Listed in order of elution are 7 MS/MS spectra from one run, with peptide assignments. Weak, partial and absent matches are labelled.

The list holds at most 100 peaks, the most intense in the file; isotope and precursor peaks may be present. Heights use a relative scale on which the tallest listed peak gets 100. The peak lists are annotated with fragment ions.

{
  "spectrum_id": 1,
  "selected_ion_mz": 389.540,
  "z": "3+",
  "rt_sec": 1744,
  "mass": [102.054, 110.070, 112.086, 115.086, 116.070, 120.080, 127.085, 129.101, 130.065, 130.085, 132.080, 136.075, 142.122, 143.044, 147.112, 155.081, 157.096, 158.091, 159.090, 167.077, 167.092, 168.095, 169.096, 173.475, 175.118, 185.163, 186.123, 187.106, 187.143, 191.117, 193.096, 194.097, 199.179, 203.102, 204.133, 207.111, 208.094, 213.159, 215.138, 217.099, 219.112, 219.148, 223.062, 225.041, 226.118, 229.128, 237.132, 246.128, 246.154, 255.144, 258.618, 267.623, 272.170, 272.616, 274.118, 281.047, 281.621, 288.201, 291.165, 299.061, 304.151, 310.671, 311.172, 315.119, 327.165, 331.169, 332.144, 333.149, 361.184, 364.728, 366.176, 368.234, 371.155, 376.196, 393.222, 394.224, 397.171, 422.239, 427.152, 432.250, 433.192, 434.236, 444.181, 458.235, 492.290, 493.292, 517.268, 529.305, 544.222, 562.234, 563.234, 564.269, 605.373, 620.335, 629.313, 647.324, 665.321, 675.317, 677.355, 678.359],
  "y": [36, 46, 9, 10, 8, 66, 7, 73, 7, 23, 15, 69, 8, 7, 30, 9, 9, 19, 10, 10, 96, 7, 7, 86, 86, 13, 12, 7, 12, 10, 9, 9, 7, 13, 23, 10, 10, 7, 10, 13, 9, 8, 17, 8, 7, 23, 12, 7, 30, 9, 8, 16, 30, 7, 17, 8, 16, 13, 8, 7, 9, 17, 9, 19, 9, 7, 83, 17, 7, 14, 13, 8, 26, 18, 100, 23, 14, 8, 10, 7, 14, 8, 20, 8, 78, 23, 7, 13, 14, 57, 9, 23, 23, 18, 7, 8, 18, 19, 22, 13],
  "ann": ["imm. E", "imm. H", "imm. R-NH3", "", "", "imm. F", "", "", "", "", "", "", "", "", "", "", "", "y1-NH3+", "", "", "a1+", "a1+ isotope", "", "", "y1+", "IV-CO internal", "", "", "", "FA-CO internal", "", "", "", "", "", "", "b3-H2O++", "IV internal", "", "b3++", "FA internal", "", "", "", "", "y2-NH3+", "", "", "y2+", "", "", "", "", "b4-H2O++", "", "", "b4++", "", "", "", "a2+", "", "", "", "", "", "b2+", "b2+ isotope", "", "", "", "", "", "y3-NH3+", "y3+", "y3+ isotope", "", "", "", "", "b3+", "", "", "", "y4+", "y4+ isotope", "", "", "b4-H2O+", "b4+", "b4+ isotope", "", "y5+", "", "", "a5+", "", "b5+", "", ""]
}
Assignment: (+57.02)-HHTEIVFAR - toss-up, 40%; else HH(+57.02)TEIVFAR - long shot, 20%; else H(+57.02)HTEIVFAR - long shot, 15%
Neutral mass: 1165.598 Da

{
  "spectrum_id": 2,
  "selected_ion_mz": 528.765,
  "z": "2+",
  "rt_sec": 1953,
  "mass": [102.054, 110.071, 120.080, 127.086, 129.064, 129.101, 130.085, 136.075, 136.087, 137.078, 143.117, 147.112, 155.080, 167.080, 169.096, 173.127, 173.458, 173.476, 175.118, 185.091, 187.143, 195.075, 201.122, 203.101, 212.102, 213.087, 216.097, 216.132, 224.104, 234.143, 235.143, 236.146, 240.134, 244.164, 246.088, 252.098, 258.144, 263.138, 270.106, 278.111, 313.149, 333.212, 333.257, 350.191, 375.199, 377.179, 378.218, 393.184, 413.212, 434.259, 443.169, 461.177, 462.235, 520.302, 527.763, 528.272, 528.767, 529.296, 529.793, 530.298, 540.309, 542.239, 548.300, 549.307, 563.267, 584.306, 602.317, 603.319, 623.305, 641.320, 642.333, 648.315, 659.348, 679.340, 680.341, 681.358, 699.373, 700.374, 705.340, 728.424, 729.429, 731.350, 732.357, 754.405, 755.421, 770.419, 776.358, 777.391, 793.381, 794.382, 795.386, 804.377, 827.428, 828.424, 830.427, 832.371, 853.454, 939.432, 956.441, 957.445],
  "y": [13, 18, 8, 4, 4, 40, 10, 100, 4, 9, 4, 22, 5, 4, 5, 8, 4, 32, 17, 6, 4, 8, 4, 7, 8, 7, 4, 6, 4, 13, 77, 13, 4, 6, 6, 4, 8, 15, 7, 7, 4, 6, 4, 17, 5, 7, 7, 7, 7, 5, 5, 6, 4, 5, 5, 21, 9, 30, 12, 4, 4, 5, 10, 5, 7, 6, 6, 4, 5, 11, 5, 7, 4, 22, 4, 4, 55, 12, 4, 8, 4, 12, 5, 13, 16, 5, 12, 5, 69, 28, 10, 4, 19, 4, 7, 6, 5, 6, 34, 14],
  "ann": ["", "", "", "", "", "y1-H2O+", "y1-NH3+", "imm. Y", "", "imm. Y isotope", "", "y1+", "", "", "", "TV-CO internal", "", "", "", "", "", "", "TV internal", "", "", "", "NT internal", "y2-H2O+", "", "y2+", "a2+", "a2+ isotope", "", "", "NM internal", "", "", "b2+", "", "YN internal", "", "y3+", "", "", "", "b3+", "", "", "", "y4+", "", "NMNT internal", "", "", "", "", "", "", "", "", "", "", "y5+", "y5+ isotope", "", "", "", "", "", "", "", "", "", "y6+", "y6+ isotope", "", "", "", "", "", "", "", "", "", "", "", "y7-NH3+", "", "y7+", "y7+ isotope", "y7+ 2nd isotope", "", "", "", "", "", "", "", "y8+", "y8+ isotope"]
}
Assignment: VYNMNTVSK picked at isotope +1 - near certain, 99%
Calculated monoisotopic mass: 1054.5117 Da
Neutral mass: 1055.515 Da (M+1 peak)
Order not shown by the fragments: none

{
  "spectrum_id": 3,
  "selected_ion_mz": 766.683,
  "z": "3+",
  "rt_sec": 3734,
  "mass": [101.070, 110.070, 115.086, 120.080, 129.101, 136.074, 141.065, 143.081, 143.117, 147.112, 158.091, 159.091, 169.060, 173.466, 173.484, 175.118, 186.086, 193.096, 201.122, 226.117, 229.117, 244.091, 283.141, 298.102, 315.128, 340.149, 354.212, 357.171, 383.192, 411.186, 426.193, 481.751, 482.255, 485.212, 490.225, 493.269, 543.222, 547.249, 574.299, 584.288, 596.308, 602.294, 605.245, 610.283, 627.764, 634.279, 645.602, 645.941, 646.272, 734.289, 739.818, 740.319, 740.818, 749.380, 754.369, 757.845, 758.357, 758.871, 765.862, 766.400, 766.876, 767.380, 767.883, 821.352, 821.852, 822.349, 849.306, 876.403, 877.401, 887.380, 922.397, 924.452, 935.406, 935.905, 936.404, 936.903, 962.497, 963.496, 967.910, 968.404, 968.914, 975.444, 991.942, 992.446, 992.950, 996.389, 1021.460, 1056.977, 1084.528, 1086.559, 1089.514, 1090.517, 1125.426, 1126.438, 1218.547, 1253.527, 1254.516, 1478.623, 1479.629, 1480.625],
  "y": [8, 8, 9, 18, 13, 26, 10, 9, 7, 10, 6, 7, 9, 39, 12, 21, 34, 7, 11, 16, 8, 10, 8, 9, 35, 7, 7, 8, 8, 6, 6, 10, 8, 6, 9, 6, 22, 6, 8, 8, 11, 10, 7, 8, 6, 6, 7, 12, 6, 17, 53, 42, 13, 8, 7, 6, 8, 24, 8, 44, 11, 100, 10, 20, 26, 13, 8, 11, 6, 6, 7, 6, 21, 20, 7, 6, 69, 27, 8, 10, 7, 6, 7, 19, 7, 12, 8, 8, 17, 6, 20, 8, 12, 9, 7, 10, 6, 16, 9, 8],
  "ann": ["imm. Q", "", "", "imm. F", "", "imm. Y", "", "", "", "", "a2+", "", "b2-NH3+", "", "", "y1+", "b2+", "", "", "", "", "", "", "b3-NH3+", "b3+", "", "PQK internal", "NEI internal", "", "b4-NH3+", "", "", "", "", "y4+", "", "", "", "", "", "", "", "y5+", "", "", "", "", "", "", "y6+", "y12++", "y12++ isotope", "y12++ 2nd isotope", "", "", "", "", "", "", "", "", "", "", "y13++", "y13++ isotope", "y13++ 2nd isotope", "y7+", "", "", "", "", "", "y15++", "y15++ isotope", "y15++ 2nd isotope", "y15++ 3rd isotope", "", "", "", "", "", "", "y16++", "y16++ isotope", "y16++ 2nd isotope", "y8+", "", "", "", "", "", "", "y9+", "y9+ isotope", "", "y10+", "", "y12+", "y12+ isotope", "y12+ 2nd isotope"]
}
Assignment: ANEIDIYPQKEFDEDAEDR picked at isotope +1 - near certain, 99%
Calculated monoisotopic mass: 2296.0131 Da
Neutral mass: 2297.027 Da (M+1 peak)
Order not shown by the fragments: A1-N2, D5-I6, P8-Q9, A16-D18

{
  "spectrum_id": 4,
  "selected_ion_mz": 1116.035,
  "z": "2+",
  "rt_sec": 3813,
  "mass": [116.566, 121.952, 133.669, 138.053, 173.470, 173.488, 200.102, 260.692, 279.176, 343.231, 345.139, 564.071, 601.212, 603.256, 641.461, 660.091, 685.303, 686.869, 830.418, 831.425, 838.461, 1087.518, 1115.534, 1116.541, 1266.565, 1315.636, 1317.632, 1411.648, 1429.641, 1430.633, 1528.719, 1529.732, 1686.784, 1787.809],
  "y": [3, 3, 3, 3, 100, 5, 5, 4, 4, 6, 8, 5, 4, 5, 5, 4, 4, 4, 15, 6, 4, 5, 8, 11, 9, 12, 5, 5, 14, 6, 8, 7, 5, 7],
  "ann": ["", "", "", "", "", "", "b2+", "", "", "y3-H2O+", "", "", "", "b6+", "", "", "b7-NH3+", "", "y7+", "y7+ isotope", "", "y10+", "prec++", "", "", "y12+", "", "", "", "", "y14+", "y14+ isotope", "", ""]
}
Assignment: AQMSGQVNVEVDAAPQEDLTK picked at isotope +1 - very likely, 85%
Calculated monoisotopic mass: 2229.0583 Da
Neutral mass: 2230.055 Da (M+1 peak)
Order not shown by the fragments: A1-Q2, M3-Q6, N8-V9, E10-V11, D12-A14, P15-K21

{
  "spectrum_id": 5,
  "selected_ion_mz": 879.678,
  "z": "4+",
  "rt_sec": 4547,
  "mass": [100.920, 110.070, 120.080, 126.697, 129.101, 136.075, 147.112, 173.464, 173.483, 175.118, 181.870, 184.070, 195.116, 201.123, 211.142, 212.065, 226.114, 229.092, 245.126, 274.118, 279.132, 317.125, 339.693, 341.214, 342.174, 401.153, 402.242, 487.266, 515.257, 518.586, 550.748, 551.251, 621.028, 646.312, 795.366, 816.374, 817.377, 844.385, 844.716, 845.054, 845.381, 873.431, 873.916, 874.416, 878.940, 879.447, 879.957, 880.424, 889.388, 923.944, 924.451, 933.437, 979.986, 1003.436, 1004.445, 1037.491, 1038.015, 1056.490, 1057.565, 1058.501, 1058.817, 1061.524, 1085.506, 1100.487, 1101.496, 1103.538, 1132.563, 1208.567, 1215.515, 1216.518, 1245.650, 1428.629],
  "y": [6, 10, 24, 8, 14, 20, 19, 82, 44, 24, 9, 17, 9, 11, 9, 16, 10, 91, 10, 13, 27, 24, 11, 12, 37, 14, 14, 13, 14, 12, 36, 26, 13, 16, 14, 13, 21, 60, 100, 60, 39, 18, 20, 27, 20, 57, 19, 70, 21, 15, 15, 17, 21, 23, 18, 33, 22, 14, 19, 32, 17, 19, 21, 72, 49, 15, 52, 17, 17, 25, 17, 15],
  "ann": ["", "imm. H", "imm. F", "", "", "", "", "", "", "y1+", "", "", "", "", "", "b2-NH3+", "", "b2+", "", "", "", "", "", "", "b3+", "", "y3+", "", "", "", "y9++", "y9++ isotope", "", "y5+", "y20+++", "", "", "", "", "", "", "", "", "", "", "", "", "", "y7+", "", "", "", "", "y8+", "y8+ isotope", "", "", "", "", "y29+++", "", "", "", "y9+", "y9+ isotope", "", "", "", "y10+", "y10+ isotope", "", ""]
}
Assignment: NNITGPIAGHVGDGNFHC(+57.02)LIVLDPNDQDEVQR picked at isotope +1 - very likely, 85%
Calculated monoisotopic mass: 3513.6695 Da
Neutral mass: 3514.683 Da (M+1 peak)
Order not shown by the fragments: T4-G12, D13-L22, D26-Q27, D28-E29, V30-Q31

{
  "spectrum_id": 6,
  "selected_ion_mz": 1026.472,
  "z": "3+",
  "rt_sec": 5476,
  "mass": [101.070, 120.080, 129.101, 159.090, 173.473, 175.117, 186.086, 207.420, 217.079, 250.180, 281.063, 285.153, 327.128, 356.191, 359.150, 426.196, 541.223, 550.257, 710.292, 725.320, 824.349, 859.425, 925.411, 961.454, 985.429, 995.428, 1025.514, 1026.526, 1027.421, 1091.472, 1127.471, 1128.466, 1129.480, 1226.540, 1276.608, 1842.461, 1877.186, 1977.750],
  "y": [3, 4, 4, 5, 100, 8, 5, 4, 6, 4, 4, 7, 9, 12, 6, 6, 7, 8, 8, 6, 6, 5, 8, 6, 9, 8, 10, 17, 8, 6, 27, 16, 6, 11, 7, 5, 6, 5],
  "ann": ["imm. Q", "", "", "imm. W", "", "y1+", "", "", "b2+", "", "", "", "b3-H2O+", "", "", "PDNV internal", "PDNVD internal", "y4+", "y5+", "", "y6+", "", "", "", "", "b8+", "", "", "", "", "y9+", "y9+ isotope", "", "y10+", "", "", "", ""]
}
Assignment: TDQSYTWLIPDNVDTTVTTTNC(+57.02)PYDR picked at isotope +1 - likely, 80%; else TDQSYTWLIPDN(+0.98)VDTTVTTTNC(+57.02)PYDR - long shot, 10%
Neutral mass: 3076.394 Da (M+1 peak)

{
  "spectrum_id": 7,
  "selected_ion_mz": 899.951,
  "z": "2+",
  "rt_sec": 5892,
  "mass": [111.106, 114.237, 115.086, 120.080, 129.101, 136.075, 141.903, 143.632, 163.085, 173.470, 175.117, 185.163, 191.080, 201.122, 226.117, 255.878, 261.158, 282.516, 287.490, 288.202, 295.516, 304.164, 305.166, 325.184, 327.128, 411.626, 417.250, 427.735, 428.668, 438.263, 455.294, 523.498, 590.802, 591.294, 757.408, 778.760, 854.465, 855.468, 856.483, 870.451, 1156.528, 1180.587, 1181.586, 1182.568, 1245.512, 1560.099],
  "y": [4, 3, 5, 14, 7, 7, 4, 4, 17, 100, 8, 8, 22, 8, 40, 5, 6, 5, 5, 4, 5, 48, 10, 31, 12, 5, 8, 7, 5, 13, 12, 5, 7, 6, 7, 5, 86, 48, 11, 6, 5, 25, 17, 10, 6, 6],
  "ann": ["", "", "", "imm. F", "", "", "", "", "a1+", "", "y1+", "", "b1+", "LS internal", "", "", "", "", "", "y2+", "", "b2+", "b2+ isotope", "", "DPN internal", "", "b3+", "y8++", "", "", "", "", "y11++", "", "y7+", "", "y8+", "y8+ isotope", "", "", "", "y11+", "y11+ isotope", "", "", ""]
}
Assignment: (+43.01)-FLLSDPNDPPGSEVIR - very likely, 90%
Calculated monoisotopic mass: 1797.8897 Da
Neutral mass: 1797.887 Da
Order not shown by the fragments: S4-D5, P6-D8, P10-V14

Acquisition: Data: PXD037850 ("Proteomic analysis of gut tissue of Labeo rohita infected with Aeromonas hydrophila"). Material from Labeo rohita was analysed. Experimental condition: material: intestine tissue; treatment: vehicle (PBS injection); time: 48 hours post infection. The peptides come from proteins digested with trypsin. MS/MS on Orbitrap Fusion, fragmentation by HCD.